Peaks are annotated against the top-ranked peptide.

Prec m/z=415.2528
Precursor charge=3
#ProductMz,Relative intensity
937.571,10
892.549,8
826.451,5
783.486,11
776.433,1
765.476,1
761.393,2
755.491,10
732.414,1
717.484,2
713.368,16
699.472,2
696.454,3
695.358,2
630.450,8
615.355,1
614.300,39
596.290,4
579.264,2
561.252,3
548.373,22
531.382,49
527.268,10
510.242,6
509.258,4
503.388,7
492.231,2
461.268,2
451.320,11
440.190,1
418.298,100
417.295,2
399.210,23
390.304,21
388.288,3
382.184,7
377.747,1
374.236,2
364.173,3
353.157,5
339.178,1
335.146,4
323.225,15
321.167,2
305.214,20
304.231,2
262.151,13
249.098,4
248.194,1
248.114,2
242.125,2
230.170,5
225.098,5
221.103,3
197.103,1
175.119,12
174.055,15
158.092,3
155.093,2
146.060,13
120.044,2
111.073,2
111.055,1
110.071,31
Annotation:
m/z 110.071: imm H
m/z 111.073: imm H M+1
m/z 158.092: y1-NH3
m/z 175.119: y1
m/z 197.103: int(HS-CO)
m/z 225.098: int(HS)
m/z 262.151: y2
m/z 305.214: whole tag
m/z 335.146: int(SQH-H2O)
m/z 353.157: int(SQH)
m/z 382.184: y3-NH3
m/z 390.304: a1
m/z 399.210: y3
m/z 418.298: b1
m/z 440.190: int(SQHS)
m/z 503.388: a2
m/z 509.258: y4-H2O
m/z 510.242: y4-NH3
m/z 527.268: y4
m/z 531.382: b2
m/z 596.290: y5-H2O
m/z 614.300: y5
m/z 630.450: b3
m/z 695.358: y6-H2O
m/z 699.472: b4-H2O
m/z 713.368: y6
m/z 717.484: b4
m/z 826.451: y7
Potential peptides:
- (+304.21)-LIVSQHSR (near certain, 99%)
Cleavages seen: 7 of 7; Protein match: Acyl-coenzyme A synthetase ACSM3, mitochondrial (Acsm3, Q3UNX5); Location: 189-196; Precursor neutral mass: 1242.737 Da; Order taken from the database: none

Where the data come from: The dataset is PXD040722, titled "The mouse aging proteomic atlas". The sample is from Mus musculus. Recorded for this sample: strain: C57BL/6J; genotype: wild type; mixed in run: ages 6, 15, 24 and 30 months. Digestion enzyme: trypsin. Instrument of acquisition: Orbitrap Fusion Lumos.